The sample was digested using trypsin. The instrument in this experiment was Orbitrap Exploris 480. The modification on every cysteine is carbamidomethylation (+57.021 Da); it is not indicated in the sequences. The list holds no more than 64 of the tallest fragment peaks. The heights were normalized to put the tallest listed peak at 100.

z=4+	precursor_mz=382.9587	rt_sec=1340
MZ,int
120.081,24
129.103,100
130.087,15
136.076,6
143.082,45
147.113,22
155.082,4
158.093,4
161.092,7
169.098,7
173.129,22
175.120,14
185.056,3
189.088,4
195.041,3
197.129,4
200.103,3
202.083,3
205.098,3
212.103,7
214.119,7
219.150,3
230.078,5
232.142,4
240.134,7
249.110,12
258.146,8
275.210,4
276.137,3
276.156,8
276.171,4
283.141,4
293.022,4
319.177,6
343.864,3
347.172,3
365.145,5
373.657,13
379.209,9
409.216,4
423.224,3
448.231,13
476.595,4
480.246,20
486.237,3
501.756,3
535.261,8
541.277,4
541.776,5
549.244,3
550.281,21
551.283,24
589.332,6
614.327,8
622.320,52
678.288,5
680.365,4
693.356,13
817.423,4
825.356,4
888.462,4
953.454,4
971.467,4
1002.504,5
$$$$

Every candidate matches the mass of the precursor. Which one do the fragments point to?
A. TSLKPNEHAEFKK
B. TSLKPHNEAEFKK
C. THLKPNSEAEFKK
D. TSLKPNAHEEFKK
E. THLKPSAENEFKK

Option D: TSLKPNAHEEFKK. b and y ions with a match: 9 for A, 8 for B, 3 for C, 12 for D and 3 for E.

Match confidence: 99%
Explained peaks: 147.113 y1, 275.210 y2, 680.365 y5, 817.423 y6, 409.216 y6++, 888.462 y7, 1002.504 y8, 501.756 y8++, 550.281 y9++, 614.327 y10++, 476.595 y12+++, 189.088 b2, 129.103 y1-H2O, 130.087 y1-NH3, 541.277 y9-H2O++, 161.092 a2, 283.141 PNA internal, 549.244 PNAHE internal, 678.288 PNAHEE internal, 120.081 imm. F, 541.776 y9-H2O++ isotope
Probably mixed in: AAAAGFEK (2+, m/z 382.70): 143.082 b2, 214.119 b3, 276.156 y2, 423.224 y3, 480.246 y4, 551.283 y5, 622.320 y6, 693.356 y7